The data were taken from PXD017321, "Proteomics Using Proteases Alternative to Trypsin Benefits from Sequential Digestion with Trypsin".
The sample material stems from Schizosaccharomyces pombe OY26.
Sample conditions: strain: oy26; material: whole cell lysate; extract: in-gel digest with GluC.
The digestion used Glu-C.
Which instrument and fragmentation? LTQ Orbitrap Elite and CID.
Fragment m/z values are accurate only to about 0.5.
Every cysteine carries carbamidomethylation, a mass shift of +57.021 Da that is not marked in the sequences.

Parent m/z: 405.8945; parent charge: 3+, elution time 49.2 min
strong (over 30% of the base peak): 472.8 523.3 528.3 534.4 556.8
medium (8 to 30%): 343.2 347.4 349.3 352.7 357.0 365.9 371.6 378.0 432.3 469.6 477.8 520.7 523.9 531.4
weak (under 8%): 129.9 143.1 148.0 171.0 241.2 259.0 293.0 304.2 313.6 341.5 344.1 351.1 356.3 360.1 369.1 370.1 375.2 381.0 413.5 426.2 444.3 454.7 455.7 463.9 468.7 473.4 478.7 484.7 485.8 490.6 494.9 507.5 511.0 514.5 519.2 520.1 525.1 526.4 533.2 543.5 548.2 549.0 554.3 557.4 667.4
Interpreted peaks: y2 +RE at 304.2, y3 +K at 432.3, y4 +V at 531.4, y8²⁺ at 472.8, y9²⁺ +T at 523.3, y9³⁺ at 349.3, b7²⁺ at 343.2, b10³⁺ +VKR at 357.0
Putative IDs:
1. GLTGDQIVKRE, high, 99%
Theoretical neutral mass: 1214.6619 Da; Precursor error: -0.2 ppm; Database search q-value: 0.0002; Protein match: Phosphoglycerate mutase (gpm1, P36623); Residues: 176-186; Protein's organism: Schizosaccharomyces pombe; Precursor neutral mass: 1214.662 Da; Order not fixed by the main ion series: G1-L2, G4-I7